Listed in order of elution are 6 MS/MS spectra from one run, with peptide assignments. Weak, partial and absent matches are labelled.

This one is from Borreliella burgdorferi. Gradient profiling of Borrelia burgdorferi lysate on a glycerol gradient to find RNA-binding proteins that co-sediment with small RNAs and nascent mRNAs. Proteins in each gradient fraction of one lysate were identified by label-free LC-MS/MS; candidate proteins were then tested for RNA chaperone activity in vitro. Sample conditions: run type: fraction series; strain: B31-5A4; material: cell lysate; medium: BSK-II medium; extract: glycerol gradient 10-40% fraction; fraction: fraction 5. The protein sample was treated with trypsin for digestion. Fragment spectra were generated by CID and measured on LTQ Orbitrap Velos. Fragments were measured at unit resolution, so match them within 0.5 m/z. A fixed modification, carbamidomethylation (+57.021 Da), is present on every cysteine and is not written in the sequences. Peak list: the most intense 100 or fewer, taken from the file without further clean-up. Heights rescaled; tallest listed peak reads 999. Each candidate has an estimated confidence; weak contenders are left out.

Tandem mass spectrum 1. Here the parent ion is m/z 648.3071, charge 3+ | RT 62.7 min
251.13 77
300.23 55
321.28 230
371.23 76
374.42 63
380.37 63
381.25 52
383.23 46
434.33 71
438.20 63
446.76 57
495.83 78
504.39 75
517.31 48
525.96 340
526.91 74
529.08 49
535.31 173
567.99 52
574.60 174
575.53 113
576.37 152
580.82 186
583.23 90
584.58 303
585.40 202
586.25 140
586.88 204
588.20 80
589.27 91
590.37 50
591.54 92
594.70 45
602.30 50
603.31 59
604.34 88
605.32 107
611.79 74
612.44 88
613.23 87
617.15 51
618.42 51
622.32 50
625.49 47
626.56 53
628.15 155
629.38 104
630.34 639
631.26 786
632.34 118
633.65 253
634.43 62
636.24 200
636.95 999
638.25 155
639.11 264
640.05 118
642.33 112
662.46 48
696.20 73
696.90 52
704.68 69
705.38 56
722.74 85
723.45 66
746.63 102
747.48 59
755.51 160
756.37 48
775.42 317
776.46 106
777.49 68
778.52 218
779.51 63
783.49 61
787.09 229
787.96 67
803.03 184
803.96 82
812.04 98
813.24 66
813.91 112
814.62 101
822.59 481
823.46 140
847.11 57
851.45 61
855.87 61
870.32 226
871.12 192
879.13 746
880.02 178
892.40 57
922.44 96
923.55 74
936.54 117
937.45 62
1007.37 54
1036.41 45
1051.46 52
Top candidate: ADLAKYICDN[Deamidated]QDTISSK
ID confidence: low, 40%
Also possible: none in contention
What each peak is:
300.23: b3
321.28: y3
371.23: b4
434.33: y4
525.96: b9²⁺
535.31: y5
583.23: b10²⁺
584.58: y10²⁺
662.46: b6
722.74: y12²⁺
755.51: b13²⁺
775.42: b7
776.46: b7 isotope
778.52: y7
779.51: y7 isotope
787.09: y13²⁺
803.03: b14-H2O²⁺
812.04: b14²⁺
822.59: y14²⁺
879.13: y15²⁺
936.54: y16²⁺

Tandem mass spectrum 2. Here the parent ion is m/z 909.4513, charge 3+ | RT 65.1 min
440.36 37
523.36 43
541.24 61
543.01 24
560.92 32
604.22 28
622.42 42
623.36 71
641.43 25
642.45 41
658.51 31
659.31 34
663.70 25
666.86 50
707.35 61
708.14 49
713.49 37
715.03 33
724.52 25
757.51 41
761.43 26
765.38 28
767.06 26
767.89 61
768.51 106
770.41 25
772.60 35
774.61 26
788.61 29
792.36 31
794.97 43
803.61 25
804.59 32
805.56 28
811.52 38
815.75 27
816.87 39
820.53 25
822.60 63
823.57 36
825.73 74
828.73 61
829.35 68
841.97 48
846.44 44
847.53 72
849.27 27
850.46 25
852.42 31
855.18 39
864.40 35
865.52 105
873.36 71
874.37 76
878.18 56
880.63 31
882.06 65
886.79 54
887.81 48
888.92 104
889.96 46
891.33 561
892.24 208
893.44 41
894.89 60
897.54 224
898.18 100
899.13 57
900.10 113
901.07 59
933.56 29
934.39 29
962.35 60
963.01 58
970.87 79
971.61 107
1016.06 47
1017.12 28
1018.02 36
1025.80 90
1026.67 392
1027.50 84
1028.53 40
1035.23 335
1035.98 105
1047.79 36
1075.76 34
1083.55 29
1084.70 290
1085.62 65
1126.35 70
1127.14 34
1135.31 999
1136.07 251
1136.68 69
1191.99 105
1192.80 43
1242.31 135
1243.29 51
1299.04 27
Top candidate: ENTITVQQYDSN[Deamidated]GTKLEGSAVEITK
ID confidence: fairly high, 95%
Also possible: none in contention
What each peak is:
804.59: y8
888.92: b16-NH3²⁺ or b16-H2O²⁺
897.54: b16²⁺
933.56: y9
1035.23: y19²⁺
1084.70: y20²⁺
1135.31: y21²⁺
1191.99: y22²⁺
1242.31: y23²⁺

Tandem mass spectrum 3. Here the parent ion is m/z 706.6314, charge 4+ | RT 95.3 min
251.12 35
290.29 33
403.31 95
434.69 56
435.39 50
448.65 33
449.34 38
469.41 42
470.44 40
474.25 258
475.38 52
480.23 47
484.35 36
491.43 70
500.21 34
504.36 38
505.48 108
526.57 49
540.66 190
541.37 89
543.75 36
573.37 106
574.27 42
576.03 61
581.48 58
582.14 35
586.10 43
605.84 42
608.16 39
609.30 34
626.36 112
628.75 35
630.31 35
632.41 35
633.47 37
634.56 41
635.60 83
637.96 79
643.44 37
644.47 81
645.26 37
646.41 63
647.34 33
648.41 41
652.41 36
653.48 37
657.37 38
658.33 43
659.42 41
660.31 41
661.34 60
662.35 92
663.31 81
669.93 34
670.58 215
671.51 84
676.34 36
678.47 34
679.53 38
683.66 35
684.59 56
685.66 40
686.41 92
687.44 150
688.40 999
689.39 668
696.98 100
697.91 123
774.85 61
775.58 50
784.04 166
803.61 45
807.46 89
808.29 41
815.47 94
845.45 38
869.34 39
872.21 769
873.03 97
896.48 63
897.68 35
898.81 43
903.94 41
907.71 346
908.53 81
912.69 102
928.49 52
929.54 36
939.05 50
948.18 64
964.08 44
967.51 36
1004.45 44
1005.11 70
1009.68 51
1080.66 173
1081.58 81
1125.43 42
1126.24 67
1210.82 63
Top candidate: AIENIKNIIAPELEGMSALNQVAIDR selected as M+1
ID confidence: high, 98%
Also possible: none in contention
What each peak is:
403.31: y3
474.25: y4
475.38: y4 isotope
505.48: b9²⁺
541.37: b5
573.37: y5
574.27: y5 isotope
652.41: b6-NH3
815.47: y7
872.21: y16²⁺
896.48: b8
897.68: b8 isotope
907.71: y17²⁺
912.69: b17²⁺
928.49: y8
929.54: y8 isotope
964.08: y18²⁺
1009.68: b9
1080.66: b10
1081.58: b10 isotope

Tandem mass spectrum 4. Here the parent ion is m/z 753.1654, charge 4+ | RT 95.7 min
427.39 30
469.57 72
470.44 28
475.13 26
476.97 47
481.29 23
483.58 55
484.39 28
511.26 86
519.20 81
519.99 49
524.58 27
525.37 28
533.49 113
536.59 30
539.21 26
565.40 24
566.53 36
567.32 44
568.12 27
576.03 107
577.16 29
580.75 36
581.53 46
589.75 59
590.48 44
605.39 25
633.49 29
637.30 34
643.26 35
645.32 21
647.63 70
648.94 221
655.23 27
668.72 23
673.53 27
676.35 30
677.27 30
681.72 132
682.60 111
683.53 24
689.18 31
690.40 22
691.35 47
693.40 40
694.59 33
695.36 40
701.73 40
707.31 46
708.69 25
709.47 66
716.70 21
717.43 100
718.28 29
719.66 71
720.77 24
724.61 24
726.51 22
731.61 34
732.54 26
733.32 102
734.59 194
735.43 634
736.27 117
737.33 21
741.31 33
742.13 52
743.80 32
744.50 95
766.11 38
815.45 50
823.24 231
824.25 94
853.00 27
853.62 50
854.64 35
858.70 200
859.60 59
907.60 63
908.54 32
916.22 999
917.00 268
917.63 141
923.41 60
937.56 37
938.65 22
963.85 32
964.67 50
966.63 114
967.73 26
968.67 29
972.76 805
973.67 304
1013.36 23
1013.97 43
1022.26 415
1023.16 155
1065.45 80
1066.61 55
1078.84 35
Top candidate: IKNPITGEIVLDANEEISEAKIELLEK selected as M+1
ID confidence: fairly high, 95%
Also possible: none in contention
What each peak is:
511.26: y13³⁺
533.49: b10²⁺
648.94: y17³⁺
744.50: y6
823.24: y14²⁺
853.62: b8
858.70: y15²⁺
916.22: y16²⁺
966.63: b9
967.73: b9 isotope
972.76: y17²⁺
1022.26: y18²⁺

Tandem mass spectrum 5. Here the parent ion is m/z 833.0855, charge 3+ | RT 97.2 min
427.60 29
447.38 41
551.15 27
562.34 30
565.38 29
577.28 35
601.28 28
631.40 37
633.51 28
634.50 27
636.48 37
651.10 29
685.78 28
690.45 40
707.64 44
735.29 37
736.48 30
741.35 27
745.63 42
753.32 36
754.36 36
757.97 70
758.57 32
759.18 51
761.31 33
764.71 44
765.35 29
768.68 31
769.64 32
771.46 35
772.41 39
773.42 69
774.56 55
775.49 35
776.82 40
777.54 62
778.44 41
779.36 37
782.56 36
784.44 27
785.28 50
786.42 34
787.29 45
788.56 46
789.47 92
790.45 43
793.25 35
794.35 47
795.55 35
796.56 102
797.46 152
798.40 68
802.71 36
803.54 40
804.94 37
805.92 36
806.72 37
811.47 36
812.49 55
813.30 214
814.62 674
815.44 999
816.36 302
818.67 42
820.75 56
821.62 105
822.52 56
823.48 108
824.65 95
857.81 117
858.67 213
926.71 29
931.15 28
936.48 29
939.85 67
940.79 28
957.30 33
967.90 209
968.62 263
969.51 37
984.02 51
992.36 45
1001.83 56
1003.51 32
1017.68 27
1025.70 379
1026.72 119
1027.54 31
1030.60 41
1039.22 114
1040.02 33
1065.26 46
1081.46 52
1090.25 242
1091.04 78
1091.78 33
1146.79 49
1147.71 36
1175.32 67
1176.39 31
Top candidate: FGLEDGYSLTLEEVGLHFNVTR selected as M+1
ID confidence: high, 99%
Also possible: none in contention
What each peak is:
562.34: b5
773.42: y6
814.62: y14²⁺
857.81: y15²⁺
967.90: y17²⁺
1025.70: y18²⁺
1090.25: y19²⁺

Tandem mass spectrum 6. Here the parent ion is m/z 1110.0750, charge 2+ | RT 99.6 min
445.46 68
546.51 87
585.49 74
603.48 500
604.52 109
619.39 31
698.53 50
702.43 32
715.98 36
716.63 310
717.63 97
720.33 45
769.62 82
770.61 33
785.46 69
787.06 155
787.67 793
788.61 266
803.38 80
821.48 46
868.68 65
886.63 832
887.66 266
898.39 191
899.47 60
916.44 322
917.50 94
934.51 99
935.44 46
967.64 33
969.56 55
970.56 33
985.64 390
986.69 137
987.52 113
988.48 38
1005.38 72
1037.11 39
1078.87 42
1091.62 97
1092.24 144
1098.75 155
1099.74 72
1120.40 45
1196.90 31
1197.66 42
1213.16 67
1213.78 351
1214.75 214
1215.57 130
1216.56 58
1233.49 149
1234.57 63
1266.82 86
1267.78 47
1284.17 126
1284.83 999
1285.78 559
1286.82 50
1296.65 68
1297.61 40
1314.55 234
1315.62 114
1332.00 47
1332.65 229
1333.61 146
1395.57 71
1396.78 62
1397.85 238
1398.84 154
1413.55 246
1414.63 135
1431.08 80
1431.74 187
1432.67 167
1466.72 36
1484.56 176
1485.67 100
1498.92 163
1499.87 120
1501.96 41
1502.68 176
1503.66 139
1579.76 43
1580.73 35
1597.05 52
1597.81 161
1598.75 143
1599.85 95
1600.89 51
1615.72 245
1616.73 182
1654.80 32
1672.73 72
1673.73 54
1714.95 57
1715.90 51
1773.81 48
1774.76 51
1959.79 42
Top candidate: SGETEDTTIADLVVALGTGQIK selected as M+1
ID confidence: high, 99%
Also possible: none in contention
What each peak is:
445.46: y4
546.51: y5
603.48: y6
604.52: y6 isotope
619.39: b6
698.53: y7-H2O
702.43: b7-H2O
716.63: y7
717.63: y7 isotope
720.33: b7
787.67: y8
788.61: y8 isotope
803.38: b8-H2O
821.48: b8
886.63: y9
887.66: y9 isotope
916.44: b9-H2O
917.50: b9-H2O isotope
934.51: b9
935.44: b9 isotope
967.64: y10-H2O
985.64: y10
986.69: y10 isotope
1005.38: b10
1098.75: y11
1099.74: y11 isotope
1120.40: b11
1213.78: y12
1214.75: y12 isotope
1233.49: b12
1234.57: b12 isotope
1266.82: y13-H2O
1284.83: y13
1285.78: y13 isotope
1332.65: b13
1333.61: b13 isotope
1397.85: y14
1398.84: y14 isotope
1431.74: b14
1432.67: b14 isotope
1498.92: y15
1499.87: y15 isotope
1502.68: b15
1503.66: b15 isotope
1597.81: b16-H2O
1598.75: b16-H2O isotope
1615.72: b16
1616.73: b16 isotope
1654.80: b17-H2O
1672.73: b17
1673.73: b17 isotope
1714.95: y17
1715.90: y17 isotope
1773.81: b18
1774.76: b18 isotope